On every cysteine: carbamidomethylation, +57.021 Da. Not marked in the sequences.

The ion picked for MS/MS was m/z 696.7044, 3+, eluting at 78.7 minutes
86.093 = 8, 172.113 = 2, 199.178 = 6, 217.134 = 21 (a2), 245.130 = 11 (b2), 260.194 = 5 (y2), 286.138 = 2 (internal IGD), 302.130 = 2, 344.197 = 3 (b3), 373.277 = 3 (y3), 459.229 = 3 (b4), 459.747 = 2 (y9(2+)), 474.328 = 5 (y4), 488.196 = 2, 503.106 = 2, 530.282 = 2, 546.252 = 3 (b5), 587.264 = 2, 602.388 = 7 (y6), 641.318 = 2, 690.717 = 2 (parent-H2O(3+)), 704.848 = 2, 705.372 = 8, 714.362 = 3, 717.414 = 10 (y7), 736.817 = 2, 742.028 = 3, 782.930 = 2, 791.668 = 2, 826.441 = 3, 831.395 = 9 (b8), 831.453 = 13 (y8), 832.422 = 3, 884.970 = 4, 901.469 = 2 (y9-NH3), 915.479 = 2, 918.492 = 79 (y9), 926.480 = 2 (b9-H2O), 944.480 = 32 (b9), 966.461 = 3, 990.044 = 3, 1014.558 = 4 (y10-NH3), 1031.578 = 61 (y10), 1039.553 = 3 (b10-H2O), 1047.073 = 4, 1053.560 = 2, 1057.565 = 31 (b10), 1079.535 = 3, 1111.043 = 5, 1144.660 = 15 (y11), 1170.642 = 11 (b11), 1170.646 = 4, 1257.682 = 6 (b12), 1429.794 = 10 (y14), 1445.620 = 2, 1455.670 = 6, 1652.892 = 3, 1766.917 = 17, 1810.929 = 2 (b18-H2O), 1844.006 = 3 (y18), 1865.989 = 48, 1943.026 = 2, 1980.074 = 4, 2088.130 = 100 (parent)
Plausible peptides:
1. MLVDSIGDIIISNDGATILK - 0.90
Share of listed intensity explained: 74%
Bond coverage: 15 of 19
Protein's organism: Cuniculiplasma divulgatum
Precursor neutral mass: 2087.091 Da
Stretches of unproven order: M1-L2, G7-D8, G15-A16, L19-K20

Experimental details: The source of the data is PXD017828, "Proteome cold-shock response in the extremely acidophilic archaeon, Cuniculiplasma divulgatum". This one is from Cuniculiplasma divulgatum. Recorded for this sample: strain: S5 (JCM 30642T); material: cells; medium: modified DSMZ medium 88. Proteolysis was carried out with trypsin.